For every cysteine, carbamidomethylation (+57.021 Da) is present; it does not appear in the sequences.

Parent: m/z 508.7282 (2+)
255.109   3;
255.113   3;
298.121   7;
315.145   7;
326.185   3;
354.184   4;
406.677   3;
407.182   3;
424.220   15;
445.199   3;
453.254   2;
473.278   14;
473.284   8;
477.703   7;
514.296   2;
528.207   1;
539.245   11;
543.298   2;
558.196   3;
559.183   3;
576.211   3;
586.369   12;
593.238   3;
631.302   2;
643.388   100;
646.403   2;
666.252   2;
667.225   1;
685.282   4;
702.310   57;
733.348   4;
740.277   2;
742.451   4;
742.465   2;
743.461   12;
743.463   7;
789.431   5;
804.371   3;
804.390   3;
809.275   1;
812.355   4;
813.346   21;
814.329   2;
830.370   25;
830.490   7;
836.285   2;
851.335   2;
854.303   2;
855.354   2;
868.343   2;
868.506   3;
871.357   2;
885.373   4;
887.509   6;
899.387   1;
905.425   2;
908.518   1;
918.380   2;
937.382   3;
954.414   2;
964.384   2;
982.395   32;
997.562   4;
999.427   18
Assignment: WQYDYNK
Chance of being right: 95%
Molecular formula: C48H61N11O14; Error: +1.9 ppm; Matched intensity: 33%; Bond coverage: 4 of 6; Measured neutral mass: 1015.442 Da; Order taken from the database: Y5-K7
Matched peaks:
- y(3)+, 424.220
- y(4)+, 539.245
- y(5)+, 702.310
- y(6)+, 830.370
- b(2)+, 315.145
- b(4)+, 593.238
- y(5)-NH3+, 685.282
- y(6)-H2O+, 812.355
- y(6)-NH3+, 813.346
- y(6)-H2O++, 406.677
- b(2)-NH3+, 298.121
- b(4)-NH3+, 576.211

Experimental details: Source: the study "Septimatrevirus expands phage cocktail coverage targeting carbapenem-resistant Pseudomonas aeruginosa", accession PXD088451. Septimatrevirus and Pbunavirus phages were isolated and characterized for host range against carbapenem-resistant Pseudomonas aeruginosa, cytotoxicity and cocktail stability. Proteomics was used to characterize a purified phage preparation (virion proteins); a single run is deposited. Proteolysis was carried out with trypsin. These spectra were measured on timsTOF HT.